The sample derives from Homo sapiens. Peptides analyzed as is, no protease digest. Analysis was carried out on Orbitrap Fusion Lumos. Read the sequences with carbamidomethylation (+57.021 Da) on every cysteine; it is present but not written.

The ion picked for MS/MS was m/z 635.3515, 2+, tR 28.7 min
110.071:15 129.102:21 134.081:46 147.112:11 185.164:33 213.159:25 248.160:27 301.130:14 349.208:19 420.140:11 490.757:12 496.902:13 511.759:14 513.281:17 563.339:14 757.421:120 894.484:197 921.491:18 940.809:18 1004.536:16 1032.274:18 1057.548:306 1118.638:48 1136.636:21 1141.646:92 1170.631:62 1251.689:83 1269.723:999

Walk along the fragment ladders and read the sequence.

Given a precursor m/z of 635.3515 and a charge of 2+, the neutral mass equals 1268.688 Da.

The y ions, taken from the C-terminus, build up from water plus a proton (19.018):
y1 147.112: +128.094 = K
y2 248.160: +101.048 = T
y3 349.208: +101.048 = T
y5 563.339: +214.131 = a gap that fits L/I + T (order open)
y7 757.421: +194.082 = a gap that fits G + H (order open)
y8 894.484: +137.063 = H
y9 1057.548: +163.064 = Y
y10 1170.631: +113.083 = L/I
Spacing between the final y ion and MH+: 99.06 = V

b fragments, read from the N-terminus, starting with one proton (1.007):
b2 213.159: +212.152 = a gap that fits L/I + V (order open)
b4 513.281: +300.122 = a gap that fits H + Y, or N + W (order open)
b ion 921.491: +408.210 = an open gap
The gap from the last b ion to the whole peptide (MH+, less water) is 330.19, which corresponds to an open gap

Together the steps give VLYH[194.082 Da][214.131 Da]TTK, with each open stretch written as its mass. L is written for L/I.

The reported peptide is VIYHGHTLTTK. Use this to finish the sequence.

GH weighs 194.080, for the gap of 194.082.
TL weighs 214.132, for the gap of 214.131.
Total: 1268.688 Da calculated, 1268.688 Da from the precursor.

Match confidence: confident
Peak labels: 147.112 (y1), 248.160 (y2), 349.208 (y3), 563.339 (y5), 757.421 (y7), 894.484 (y8), 1057.548 (y9), 1170.631 (y10), 213.159 (b2), 513.281 (b4), 921.491 (b8), 129.102 (y1-H2O), 1004.536 (b9-H2O), 185.164 (a2), 110.071 (imm. H)